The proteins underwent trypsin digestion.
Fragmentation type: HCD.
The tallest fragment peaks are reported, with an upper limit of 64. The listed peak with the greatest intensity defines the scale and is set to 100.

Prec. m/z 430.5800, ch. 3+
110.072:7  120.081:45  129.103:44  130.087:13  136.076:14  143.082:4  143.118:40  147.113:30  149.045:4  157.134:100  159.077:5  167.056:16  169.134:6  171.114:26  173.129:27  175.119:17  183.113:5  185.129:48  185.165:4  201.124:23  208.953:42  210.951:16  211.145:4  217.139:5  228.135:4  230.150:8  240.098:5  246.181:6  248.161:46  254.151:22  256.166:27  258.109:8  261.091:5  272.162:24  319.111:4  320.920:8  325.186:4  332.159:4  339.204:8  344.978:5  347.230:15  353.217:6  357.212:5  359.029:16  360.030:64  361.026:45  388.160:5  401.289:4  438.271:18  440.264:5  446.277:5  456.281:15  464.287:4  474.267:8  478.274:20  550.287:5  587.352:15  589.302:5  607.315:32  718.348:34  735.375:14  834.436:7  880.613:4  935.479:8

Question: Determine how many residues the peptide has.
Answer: 12 residues in total.

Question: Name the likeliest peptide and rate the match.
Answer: AIAVTVQEMVTK
Reliability: 90%
Could also be: none

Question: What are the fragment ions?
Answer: {"y(1)": 147.113, "y(2)": 248.161, "y(3)": 347.230, "y(4)": 478.274, "y(5)": 607.315, "y(6)": 735.375, "y(7)": 834.436, "y(8)": 935.479, "b(2)": 185.129, "b(3)": 256.166, "b(5)": 456.281, "y(1)-H2O": 129.103, "y(1)-NH3": 130.087, "y(2)-H2O": 230.150, "y(5)-H2O": 589.302, "y(6)-NH3": 718.348, "b(5)-H2O": 438.271, "a(2)": 157.134, "internal AV-CO": 143.118, "internal AV": 171.114, "internal VT-CO": 173.129, "internal VT-H2O": 183.113, "internal VT": 201.124, "internal VQ": 228.135, "internal QE-H2O": 240.098, "internal AVT-H2O": 254.151, "internal QE": 258.109, "internal EM": 261.091, "internal AVT": 272.162}

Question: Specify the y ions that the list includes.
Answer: y1, y2, y3, y4, y5, y6, y7 and y8.

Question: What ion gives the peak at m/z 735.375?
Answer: The identity of the m/z 735.375 peak is y(6): the last 6 residues (QEMVTK), charge 1+.

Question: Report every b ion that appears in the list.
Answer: b2, b3 and b5.